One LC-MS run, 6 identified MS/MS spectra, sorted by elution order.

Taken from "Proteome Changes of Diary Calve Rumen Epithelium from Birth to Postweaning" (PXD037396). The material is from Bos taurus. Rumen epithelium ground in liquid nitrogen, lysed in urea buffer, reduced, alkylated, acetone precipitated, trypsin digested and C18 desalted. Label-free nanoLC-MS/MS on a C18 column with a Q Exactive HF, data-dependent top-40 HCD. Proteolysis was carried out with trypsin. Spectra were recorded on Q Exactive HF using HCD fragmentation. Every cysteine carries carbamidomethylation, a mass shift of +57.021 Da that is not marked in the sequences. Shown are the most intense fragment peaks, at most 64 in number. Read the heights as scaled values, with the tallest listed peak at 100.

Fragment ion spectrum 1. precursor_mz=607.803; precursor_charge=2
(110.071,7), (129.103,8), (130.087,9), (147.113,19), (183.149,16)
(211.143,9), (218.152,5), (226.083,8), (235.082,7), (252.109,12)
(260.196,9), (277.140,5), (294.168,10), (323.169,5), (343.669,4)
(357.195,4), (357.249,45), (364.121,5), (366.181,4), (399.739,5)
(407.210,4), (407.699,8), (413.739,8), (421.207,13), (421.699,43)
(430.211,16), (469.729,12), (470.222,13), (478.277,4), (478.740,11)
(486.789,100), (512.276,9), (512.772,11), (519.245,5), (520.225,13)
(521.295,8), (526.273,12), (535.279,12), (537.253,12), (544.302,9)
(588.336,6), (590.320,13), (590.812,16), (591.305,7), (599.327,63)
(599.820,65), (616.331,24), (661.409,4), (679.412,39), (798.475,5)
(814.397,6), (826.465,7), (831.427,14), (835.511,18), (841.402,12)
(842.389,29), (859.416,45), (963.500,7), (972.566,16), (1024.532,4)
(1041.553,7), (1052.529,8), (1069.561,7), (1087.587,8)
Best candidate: NHSTVTVEEAK
How sure: 90%
Elemental formula: C50H83N15O20
Calculated monoisotopic mass: 1213.5939 Da
Explained intensity: 8%
Peak annotations:
m/z 147.113: y1
m/z 218.152: y2
m/z 963.500: y9
m/z 252.109: b2
m/z 129.103: y1-H2O
m/z 130.087: y1-NH3
m/z 235.082: b2-NH3
m/z 110.071: imm H

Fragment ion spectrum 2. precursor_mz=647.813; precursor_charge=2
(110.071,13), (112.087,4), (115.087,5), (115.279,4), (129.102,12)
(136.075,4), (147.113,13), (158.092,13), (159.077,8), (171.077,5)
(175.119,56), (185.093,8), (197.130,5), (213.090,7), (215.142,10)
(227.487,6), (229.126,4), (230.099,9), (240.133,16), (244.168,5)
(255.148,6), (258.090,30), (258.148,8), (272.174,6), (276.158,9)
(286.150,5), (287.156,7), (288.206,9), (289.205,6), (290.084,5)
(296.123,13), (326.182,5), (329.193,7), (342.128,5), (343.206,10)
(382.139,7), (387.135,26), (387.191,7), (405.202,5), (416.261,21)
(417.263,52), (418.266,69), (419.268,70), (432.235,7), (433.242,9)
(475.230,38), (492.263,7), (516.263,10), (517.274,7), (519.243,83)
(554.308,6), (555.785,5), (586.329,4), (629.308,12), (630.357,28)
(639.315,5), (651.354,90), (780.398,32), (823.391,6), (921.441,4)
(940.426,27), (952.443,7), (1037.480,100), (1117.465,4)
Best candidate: ASVPCEPGGPAPR
How sure: 99%
Elemental formula: C54H87N17O18S
Calculated monoisotopic mass: 1293.6136 Da
Explained intensity: 49%
Peak annotations:
m/z 175.119: y1
m/z 272.174: y2
m/z 343.206: y3
m/z 554.308: y6
m/z 651.354: y7
m/z 326.182: y7++
m/z 780.398: y8
m/z 940.426: y9
m/z 1037.480: y10
m/z 519.243: y10++
m/z 159.077: b2
m/z 258.148: b3
m/z 158.092: y1-NH3
m/z 255.148: y2-NH3
m/z 240.133: b3-H2O
m/z 197.130: VP internal
m/z 258.090: PC internal
m/z 387.135: PCE internal
m/z 112.087: imm R-NH3

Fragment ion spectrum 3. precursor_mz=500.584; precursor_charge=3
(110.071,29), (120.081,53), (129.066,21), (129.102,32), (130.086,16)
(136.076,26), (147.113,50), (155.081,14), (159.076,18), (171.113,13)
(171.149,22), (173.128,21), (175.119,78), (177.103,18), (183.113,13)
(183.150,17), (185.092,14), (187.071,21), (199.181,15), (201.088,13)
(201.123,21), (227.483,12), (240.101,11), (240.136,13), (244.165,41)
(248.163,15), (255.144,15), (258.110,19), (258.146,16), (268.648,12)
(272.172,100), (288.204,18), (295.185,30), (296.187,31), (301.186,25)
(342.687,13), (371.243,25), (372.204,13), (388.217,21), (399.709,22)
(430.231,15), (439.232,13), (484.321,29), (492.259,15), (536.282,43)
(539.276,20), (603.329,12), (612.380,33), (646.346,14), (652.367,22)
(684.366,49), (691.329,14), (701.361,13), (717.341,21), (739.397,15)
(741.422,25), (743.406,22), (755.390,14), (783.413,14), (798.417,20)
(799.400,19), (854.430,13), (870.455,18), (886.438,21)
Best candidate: TSKAEAEMLYQTK
How sure: 90%
Elemental formula: C64H106N16O23S
Calculated monoisotopic mass: 1498.7337 Da
Explained intensity: 17%
Peak annotations:
m/z 147.113: y1
m/z 248.163: y2
m/z 539.276: y4
m/z 652.367: y5
m/z 783.413: y6
m/z 388.217: b4
m/z 717.341: b7
m/z 129.102: y1-H2O
m/z 130.086: y1-NH3
m/z 691.329: y12-NH3++
m/z 136.076: imm Y

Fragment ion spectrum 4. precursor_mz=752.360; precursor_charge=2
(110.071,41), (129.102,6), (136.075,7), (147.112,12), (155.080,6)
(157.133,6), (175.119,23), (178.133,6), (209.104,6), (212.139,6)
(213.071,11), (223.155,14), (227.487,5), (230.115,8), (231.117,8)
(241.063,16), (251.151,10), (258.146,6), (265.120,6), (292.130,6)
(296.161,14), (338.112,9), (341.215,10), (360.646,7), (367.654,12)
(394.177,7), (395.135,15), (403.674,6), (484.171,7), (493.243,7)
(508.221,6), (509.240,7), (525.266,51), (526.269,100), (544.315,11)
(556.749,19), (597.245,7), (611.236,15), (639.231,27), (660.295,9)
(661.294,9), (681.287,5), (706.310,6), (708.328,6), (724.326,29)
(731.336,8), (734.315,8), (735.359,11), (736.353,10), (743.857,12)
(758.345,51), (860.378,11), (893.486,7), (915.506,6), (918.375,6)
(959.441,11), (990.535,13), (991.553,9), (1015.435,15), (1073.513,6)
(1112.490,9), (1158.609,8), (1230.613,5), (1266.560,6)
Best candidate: ICGTIVEAPSDADR
How sure: 90%
Elemental formula: C61H102N18O24S
Calculated monoisotopic mass: 1502.7035 Da
Explained intensity: 10%
Peak annotations:
m/z 175.119: y1
m/z 660.295: y6
m/z 731.336: y7
m/z 860.378: y8
m/z 959.441: y9
m/z 1230.613: y12
m/z 743.857: precursor-NH3++

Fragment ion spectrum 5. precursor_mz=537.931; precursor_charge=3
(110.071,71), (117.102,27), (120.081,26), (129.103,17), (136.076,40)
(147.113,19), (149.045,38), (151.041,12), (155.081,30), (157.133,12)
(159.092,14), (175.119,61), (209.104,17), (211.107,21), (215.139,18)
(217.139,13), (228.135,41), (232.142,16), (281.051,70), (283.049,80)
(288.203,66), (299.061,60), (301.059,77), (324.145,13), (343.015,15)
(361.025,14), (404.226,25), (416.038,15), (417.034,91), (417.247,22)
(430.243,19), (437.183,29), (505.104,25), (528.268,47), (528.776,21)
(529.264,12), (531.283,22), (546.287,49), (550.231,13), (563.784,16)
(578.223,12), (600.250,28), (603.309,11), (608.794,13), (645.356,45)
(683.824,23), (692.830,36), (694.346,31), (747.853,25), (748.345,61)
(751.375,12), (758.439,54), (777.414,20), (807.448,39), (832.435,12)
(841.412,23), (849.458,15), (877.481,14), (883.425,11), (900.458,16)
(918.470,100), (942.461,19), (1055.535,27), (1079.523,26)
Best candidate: VQEEAHCLVEELR
How sure: 99%
Elemental formula: C67H110N20O24S
Calculated monoisotopic mass: 1610.7723 Da
Explained intensity: 41%
Peak annotations:
m/z 175.119: y1
m/z 288.203: y2
m/z 417.247: y3
m/z 546.287: y4
m/z 645.356: y5
m/z 758.439: y6
m/z 918.470: y7
m/z 1055.535: y8
m/z 528.268: y8++
m/z 563.784: y9++
m/z 692.830: y11++
m/z 228.135: b2
m/z 529.264: y4-NH3
m/z 900.458: y7-H2O
m/z 683.824: y11-H2O++
m/z 747.853: y12-H2O++
m/z 748.345: y12-NH3++
m/z 211.107: b2-NH3
m/z 209.104: AH internal
m/z 110.071: imm H

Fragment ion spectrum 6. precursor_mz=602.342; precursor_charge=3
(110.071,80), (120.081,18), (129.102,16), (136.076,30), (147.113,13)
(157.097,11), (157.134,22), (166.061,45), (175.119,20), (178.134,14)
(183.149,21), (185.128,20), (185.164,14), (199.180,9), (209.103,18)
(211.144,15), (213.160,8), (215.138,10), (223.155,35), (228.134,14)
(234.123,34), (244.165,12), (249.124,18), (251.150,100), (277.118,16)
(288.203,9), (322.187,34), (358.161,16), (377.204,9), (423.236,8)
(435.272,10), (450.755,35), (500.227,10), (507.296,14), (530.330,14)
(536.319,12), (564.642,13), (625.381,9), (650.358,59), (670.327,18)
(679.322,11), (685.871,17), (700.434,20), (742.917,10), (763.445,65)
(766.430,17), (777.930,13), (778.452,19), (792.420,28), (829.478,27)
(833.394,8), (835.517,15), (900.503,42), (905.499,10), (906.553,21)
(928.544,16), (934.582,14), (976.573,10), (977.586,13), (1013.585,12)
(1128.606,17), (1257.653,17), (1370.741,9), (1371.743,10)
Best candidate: LHAILEDIHINLFTR
How sure: 99%
Elemental formula: C83H133N23O22
Calculated monoisotopic mass: 1803.9996 Da
Explained intensity: 59%
Peak annotations:
m/z 175.119: y1
m/z 423.236: y3
m/z 536.319: y4
m/z 650.358: y5
m/z 763.445: y6
m/z 900.503: y7
m/z 450.755: y7++
m/z 1013.585: y8
m/z 507.296: y8++
m/z 1128.606: y9
m/z 1257.653: y10
m/z 1370.741: y11
m/z 685.871: y11++
m/z 777.930: y13++
m/z 564.642: y14+++
m/z 251.150: b2
m/z 322.187: b3
m/z 435.272: b4
m/z 792.420: b7
m/z 905.499: b8
m/z 223.155: a2
m/z 157.134: AI-CO internal
m/z 185.128: AI internal
m/z 209.103: HA internal
m/z 228.134: IN internal
m/z 249.124: FT internal
m/z 358.161: LED internal
m/z 110.071: imm H
m/z 120.081: imm F
m/z 1371.743: y11 isotope
Likely also present: EFVEAVLELR/2 at m/z 602.83, with b2 277.118, y2 288.203, y4 530.330, y6 700.434, y7 829.478, y8 928.544